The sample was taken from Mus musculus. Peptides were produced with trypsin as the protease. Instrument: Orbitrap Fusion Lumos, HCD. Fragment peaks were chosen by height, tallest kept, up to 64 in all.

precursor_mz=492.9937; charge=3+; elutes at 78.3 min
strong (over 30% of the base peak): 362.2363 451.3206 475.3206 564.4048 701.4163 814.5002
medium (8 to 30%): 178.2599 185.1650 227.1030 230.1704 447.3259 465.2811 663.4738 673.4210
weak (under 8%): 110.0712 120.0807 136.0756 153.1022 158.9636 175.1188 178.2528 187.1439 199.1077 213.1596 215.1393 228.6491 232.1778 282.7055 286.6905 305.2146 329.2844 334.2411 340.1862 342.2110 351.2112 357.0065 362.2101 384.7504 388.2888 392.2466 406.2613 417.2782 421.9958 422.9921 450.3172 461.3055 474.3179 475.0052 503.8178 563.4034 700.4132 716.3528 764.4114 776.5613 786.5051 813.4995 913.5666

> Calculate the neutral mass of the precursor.
Subtract 1.00728 from the m/z and multiply the result by 3: 1475.959 Da.

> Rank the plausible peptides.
{"[TMTpro]-GIPELVLK[TMTpro]": "very strong"}

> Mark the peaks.
y1 451.3206
y2 564.4048
y2++ 282.7055
y3 663.4738
y4 776.5613
b1 362.2363
b2 475.3206
b4 701.4163
b5 814.5002
b6 913.5666
a1 334.2411
a2 447.3259
a4 673.4210
a5 786.5051
LV-CO internal 185.1650
PE-CO internal 199.1077
LV internal 213.1596
PE internal 227.1030
IPE internal 340.1862
whole tag 305.2146

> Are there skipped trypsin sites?
None were missed.

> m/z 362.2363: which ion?
That peak, m/z 362.2363, is b1: the first residue (G), charge 1+.

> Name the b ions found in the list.
b1, b2, b4, b5 and b6.